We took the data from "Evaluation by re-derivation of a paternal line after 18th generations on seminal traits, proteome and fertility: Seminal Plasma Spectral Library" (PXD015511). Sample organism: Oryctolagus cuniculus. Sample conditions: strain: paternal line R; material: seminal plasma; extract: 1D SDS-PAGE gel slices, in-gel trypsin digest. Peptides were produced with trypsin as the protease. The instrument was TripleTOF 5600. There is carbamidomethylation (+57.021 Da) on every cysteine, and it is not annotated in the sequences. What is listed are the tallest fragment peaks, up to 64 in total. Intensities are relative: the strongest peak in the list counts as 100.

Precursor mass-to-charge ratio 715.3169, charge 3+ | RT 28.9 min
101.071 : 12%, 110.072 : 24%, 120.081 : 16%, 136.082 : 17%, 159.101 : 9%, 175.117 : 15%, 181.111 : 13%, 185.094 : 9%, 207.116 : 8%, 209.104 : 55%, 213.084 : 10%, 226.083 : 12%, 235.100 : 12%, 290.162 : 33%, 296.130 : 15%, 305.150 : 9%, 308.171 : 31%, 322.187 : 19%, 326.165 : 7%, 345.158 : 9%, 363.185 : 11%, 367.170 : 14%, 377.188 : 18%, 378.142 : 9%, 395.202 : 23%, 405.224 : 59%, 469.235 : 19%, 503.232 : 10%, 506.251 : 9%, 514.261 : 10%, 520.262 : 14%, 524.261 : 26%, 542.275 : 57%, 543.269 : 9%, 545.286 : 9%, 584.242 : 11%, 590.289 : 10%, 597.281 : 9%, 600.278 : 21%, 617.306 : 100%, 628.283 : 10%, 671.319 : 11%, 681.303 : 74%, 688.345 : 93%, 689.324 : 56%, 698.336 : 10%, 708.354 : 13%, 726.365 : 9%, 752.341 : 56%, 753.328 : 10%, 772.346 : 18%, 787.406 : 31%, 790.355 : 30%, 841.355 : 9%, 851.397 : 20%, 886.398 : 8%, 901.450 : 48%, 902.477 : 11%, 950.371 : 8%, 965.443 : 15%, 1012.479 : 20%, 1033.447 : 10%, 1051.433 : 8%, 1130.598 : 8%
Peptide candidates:
1. HAVSFM(ox)TCTQNVAPDM(ox)FR: 99%
Modified residues: oxidation on M6 and oxidation on M16; Chemical formula: C90H138N26O29S3; Monoisotopic mass: 2142.9285 Da; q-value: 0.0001; Protein match: Peptidylglycine alpha-amidating monooxygenase (PAM, G1SFR5); Protein positions: 323-340; Taxon: Oryctolagus cuniculus; Measured neutral mass: 2142.929 Da; Residues the ladder does not order: H1-A2, D15-M16
Peak labels: y5-64 at 617.306, y6-64 at 688.345, y5 at 681.303, y3-64 at 405.224, b5 at 542.275, y6 at 752.341, b2 at 209.104, y8-64 at 901.450, b3-18 at 290.162, y7-64 at 787.406, b3 at 308.171, b7 at 790.355, b5-18 at 524.261, imm. H at 110.072, b4 at 395.202, y7 at 851.397, y2 at 322.187, b4-18 at 377.188, b7-18 at 772.346, imm. F at 120.081, y1 at 175.117, y8 at 965.443, a2 at 181.111, imm. Q at 101.071, y4 at 584.242, b6^2 at 345.158, b8 at 950.371, b9 at 1051.433